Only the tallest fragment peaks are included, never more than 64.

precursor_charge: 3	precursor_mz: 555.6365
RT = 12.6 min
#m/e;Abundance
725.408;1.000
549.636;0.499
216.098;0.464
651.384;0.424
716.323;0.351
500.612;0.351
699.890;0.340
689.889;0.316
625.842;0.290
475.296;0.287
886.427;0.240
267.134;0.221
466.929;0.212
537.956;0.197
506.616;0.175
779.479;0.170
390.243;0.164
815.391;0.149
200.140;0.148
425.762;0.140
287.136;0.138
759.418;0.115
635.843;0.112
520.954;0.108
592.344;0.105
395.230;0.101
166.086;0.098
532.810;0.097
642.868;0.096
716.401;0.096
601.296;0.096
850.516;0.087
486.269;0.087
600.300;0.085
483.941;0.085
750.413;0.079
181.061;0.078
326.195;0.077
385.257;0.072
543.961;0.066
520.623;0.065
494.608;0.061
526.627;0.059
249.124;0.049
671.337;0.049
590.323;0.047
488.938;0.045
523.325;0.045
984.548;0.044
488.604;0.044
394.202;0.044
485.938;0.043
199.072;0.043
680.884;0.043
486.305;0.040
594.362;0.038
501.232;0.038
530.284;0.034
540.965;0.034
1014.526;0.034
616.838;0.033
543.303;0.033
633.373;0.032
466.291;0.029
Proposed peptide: SQAKADDVAKGAKKTF
ID confidence: confident, 99%
Modifications: none
Elemental formula: C72H121N21O24
Monoisotopic mass: 1663.8893 Da
Precursor error: -1.0 ppm
Share of listed intensity explained: 76%
Cleavages seen: 15 of 15
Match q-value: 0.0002
Source protein: Uncharacterized protein (LOC112281944, A9RJU4)
Organism: Physcomitrium patens
Fragment assignments:
725.408 → y14++
549.636 → precursor-H2O+++
216.098 → b2
651.384 → y6
716.323 → b7
699.890 → b14++
689.889 → y13++
625.842 → y12++
475.296 → y9++
886.427 → b9
267.134 → y2
779.479 → y7
390.243 → y7++
815.391 → b8
200.140 → internal-AK
425.762 → y8++
287.136 → b3
635.843 → b13++
395.230 → y3
166.086 → y1
532.810 → y10++
716.401 → y14-H2O++
601.296 → b6
850.516 → y8
486.269 → b5
483.941 → y14+++
750.413 → b15++
326.195 → y6++
385.257 → internal-KGAK
526.627 → y15+++
249.124 → y2-H2O
590.323 → y11++
523.325 → y4
199.072 → b2-NH3
680.884 → y13-H2O++
594.362 → y5
1014.526 → b10
616.838 → y12-H2O++
633.373 → y6-H2O
466.291 → y9-H2O++

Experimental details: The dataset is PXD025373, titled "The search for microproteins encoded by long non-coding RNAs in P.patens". In terms of species, the sample is from Physcomitrium patens. Peptides analyzed as is, no protease digest. The spectra come from Q Exactive HF, and fragmentation was by HCD.